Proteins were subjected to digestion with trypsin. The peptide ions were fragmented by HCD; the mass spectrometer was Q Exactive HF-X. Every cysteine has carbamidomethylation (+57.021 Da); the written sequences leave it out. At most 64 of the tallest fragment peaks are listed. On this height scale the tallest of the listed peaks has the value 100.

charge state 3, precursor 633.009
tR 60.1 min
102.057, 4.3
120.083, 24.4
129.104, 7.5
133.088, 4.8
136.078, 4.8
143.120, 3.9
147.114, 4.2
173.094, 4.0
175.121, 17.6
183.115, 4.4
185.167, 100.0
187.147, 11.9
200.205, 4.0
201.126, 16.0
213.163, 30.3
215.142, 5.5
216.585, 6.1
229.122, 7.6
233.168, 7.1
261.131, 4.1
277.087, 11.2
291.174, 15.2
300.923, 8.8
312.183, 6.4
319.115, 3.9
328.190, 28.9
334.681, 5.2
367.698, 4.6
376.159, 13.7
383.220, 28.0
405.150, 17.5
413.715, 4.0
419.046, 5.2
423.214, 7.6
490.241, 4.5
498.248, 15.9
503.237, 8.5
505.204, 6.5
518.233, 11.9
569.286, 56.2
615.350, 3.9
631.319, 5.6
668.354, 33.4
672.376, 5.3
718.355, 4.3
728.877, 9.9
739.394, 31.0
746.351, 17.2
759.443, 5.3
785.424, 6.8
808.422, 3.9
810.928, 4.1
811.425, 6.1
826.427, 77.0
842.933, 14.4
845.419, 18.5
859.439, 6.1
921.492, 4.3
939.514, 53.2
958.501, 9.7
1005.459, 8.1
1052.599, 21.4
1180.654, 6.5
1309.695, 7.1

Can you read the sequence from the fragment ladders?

The precursor at m/z 633.009 with charge 3+ has a neutral mass of 1896.005 Da.

Series: y; read from: C-terminus; start: water plus a proton (19.018):
y1 175.121: +156.103 = R
y2 312.183: +137.062 = H
y3 383.220: +71.037 = A
y4 498.248: +115.028 = D
y5 569.286: +71.038 = A
y6 668.354: +99.068 = V
y7 739.394: +71.040 = A
y8 826.427: +87.033 = S
y9 939.514: +113.087 = L/I
y10 1052.599: +113.085 = L/I
y11 1180.654: +128.055 = Q
y12 1309.695: +129.041 = E
Taking the last y ion from MH+ leaves 587.32 = a stretch of undetermined residues

b series, N-terminal residue first, counted from a proton (1.007):
b2 213.163: +212.156 = maybe L/I + V; order not shown
b3 328.190: +115.027 = D
b(n) 845.419: +517.229 = a stretch of undetermined residues
b(n) 958.501: +113.082 = L/I

Across the two ladders, b 328.190 to the complement of y 1309.695: 260.13 = maybe F + L/I, or L/I + M(+15.99), or P + Y; order not shown

These steps get as far as <212.156>D<260.13>EQLLSAVADAHR, leaving the gaps open. L is written for L/I.

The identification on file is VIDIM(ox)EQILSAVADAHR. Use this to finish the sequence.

The gap of 212.156 is VI, calculated 212.152.
The gap of 260.13 is IM(ox), calculated 260.119.
The whole peptide comes to 1895.977 Da, against 1896.005 measured.

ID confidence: 0.99
Matched peaks: {"175.121": "y1", "312.183": "y2", "383.220": "y3", "498.248": "y4", "569.286": "y5", "668.354": "y6", "334.681": "y6++", "739.394": "y7", "826.427": "y8", "413.715": "y8++", "939.514": "y9", "1052.599": "y10", "1180.654": "y11", "1309.695": "y12", "728.877": "y13++", "785.424": "y14++", "842.933": "y15++", "213.163": "b2", "328.190": "b3", "845.419": "b7", "958.501": "b8", "808.422": "y8-H2O", "921.492": "y9-H2O", "810.928": "y15-CH4SO++", "185.167": "a2", "183.115": "internal LS-H2O", "201.126": "internal LS", "229.122": "internal ID", "261.131": "internal IM(ox)", "277.087": "internal M(ox)E", "376.159": "internal DIM(ox)", "405.150": "internal M(ox)EQ", "505.204": "internal DIM(ox)E", "518.233": "internal IM(ox)EQ", "102.057": "imm. E", "811.425": "y15-CH4SO++ M+1"}